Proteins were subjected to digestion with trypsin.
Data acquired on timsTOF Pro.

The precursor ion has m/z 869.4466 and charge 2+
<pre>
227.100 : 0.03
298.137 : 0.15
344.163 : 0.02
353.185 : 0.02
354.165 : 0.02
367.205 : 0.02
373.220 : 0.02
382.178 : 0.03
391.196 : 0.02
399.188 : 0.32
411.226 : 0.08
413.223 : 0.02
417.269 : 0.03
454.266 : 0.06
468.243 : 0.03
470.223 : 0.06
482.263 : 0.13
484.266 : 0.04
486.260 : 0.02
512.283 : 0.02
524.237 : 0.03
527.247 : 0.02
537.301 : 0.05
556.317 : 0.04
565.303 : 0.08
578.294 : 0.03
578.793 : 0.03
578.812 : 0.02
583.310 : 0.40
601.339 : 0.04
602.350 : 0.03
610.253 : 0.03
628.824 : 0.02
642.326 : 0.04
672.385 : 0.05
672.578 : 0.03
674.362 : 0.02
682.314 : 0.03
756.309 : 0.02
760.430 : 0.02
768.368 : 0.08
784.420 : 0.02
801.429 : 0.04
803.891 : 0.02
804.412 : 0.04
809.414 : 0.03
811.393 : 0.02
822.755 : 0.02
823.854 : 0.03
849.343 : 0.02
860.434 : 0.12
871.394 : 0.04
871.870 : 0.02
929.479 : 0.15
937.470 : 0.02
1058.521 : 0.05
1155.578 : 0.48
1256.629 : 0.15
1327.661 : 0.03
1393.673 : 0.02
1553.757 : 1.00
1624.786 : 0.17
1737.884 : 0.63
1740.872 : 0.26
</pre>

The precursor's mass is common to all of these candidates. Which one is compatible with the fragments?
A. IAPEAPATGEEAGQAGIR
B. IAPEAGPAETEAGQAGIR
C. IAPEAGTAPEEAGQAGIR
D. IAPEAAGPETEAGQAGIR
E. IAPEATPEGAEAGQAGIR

Candidate E, IAPEATPEGAEAGQAGIR. Number of matched b and y ions: 12 for A, 12 for B, 12 for C, 12 for D and 18 for E.

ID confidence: fairly high
What each peak is: 399.188 (int. PEAT), 411.226 (b4), 454.266 (a5), 482.263 (b5), 565.303 (b6-H2O), 578.294 (y12 2+), 578.793 (y12 2+ M+1), 583.310 (b6), 601.339 (y6), 628.824 (y13 2+), 672.385 (y7), 768.368 (y16-H2O 2+), 801.429 (y8), 803.891 (y17-H2O 2+), 809.414 (b8), 860.434 (precursor-H2O 2+), 929.479 (y10), 937.470 (b10), 1058.521 (y11), 1155.578 (y12), 1256.629 (y13), 1327.661 (y14), 1393.673 (b15), 1553.757 (y16), 1624.786 (y17), 1737.884 (precursor)